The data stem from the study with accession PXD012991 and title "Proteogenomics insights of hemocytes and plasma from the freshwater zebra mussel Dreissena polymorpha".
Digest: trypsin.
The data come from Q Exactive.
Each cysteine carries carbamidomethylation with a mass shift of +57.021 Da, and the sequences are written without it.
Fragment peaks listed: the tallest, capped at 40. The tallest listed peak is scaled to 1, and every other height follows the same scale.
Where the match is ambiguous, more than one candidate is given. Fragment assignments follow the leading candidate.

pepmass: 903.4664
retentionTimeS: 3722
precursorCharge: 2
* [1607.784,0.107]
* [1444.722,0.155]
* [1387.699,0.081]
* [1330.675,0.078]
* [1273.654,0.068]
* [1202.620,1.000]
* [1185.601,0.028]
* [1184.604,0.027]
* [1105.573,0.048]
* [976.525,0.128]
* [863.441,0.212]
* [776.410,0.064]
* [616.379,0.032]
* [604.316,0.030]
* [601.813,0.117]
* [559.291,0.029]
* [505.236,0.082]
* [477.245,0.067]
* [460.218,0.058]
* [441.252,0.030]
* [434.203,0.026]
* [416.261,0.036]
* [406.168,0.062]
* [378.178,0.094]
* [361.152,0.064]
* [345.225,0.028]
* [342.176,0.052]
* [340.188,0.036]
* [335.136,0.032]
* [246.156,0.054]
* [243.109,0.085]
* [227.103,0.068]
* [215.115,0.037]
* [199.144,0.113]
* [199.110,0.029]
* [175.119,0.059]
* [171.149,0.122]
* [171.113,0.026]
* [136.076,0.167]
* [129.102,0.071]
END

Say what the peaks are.
175.119: y1 +R, 246.156: y2 +A, 345.225: y3 +V, 416.261: y4 +A, 616.379: y6 +SL, 776.410: y7 +C, 863.441: y8 +S, 976.525: y9 +I, 1105.573: y10 +E, 1202.620: y11 +P, 601.813: y11(2+), 1273.654: y12 +A, 1330.675: y13 +G, 1387.699: y14 +G, 1444.722: y15 +G, 1607.784: y16 +Y, 199.144: b2 +VV, 1184.604: y11-18, 1185.601: y11-17, 171.149: a2, 171.113: internal-AV, 227.103: internal-PE, 243.109: internal-GGGA, 335.136: internal-YGGG, 340.188: internal-PEI, 361.152: internal-ISC, 136.076: immonium Y

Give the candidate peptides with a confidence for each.
VVYGGGAPEISCSLAVAR
Confidence: secure

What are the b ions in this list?
b2.

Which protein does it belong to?
T-complex protein 1 subunit epsilon (DPMN_078867, A0A9D3YRZ6), residues 418 to 435.